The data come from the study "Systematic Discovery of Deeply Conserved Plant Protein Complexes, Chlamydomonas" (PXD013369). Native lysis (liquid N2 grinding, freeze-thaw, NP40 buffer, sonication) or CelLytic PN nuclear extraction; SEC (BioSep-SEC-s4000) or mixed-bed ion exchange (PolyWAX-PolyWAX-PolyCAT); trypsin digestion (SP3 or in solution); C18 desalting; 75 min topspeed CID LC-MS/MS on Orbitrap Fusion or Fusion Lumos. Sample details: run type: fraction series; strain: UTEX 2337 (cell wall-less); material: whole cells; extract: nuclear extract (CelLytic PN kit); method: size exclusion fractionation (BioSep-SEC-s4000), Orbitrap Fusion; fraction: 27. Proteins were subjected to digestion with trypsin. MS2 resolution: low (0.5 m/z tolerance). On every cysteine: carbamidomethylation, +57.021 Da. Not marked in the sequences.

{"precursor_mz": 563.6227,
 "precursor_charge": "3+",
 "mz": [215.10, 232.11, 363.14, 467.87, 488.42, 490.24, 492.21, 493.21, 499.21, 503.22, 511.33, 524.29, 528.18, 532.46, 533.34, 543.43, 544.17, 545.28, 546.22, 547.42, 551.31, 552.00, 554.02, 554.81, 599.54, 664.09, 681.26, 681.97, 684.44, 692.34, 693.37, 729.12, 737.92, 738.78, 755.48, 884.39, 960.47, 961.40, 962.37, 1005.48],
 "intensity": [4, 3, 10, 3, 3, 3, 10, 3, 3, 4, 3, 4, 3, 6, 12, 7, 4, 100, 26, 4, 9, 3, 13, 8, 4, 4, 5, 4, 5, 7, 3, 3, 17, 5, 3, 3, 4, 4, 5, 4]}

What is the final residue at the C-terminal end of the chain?
Residue: arginine (R).

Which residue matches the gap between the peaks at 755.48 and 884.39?
A difference of 128.91 is observed; it matches glutamate (E), residue mass 129.04.

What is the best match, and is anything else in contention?
DVLTAALAELEAEMGR [0.99]

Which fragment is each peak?
- y2, 232.11
- y3, 363.14
- y8 2+, 467.87
- y4, 492.21
- y4 isotope, 493.21
- y9 2+, 503.22
- y5-H2O, 545.28
- b12 2+, 599.54
- b13 2+, 664.09
- y13 2+, 681.26
- b7, 684.44
- y6, 692.34
- y6 isotope, 693.37
- y14 2+, 737.92
- b8, 755.48
- b9, 884.39
- y9, 1005.48

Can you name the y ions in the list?
y2, y3, y4, y6, y8, y9, y13 and y14.

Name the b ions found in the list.
b7, b8, b9, b12 and b13.

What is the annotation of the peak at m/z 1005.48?
m/z 1005.48 is assigned as y9, that is, the last 9 residues (AELEAEMGR), charge 1+.